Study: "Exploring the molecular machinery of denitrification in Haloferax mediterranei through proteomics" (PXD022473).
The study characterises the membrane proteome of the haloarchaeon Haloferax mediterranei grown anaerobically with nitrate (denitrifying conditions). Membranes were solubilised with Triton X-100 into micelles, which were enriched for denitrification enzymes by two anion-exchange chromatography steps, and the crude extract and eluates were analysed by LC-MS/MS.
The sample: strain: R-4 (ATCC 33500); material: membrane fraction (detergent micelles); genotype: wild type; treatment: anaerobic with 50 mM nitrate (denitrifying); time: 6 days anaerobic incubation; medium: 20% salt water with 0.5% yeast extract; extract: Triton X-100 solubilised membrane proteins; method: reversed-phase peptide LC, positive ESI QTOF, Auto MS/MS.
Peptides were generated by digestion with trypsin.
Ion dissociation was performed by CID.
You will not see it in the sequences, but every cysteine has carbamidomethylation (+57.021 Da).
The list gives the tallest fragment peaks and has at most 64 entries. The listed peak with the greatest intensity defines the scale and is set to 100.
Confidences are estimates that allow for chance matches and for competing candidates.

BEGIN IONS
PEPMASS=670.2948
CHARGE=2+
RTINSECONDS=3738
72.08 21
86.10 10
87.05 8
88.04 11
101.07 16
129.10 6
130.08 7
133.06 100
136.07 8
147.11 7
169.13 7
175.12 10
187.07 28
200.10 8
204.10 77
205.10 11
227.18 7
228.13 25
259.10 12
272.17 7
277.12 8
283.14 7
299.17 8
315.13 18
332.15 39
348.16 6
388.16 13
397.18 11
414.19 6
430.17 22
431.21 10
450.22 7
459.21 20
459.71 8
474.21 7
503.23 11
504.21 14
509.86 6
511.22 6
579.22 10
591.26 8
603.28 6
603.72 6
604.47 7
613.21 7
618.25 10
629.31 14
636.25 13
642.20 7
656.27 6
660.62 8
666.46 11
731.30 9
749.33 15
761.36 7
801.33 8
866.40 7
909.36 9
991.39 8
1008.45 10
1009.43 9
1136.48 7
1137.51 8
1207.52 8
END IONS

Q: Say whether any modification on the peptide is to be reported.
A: Negative.

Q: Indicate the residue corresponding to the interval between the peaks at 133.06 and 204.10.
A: Observed 71.04, residue mass 71.04, matched to alanine (A).

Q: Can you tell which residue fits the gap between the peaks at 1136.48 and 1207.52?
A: The spacing comes out at 71.04. That corresponds to alanine (A), residue mass 71.04.

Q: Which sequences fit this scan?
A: EFGGGMGLCVQAN - 99%

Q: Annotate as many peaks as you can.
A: 133.06 y1 +N, 204.10 y2 +A, 332.15 y3 +Q, 591.26 y5 +CV, 761.36 y7 +GL, 277.12 b2 +EF, 579.22 b6, 636.25 b7 +G, 749.33 b8 +L, 909.36 b9 +C, 1136.48 b11 +VQ, 1207.52 b12 +A, 187.07 y2-17, 315.13 y3-17, 414.19 y4-17, 259.10 b2-18, 430.17 b5-18, 200.10 int. QA, 205.10 int. FG, 228.13 int. VQ, 299.17 int. VQA, 459.21 int. CVQA, 72.08 Imm-V, 86.10 Imm-L/I, 101.07 Imm-Q

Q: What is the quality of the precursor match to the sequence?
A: The calculated m/z equals 670.2921; accordingly, the error equals +4.0 ppm.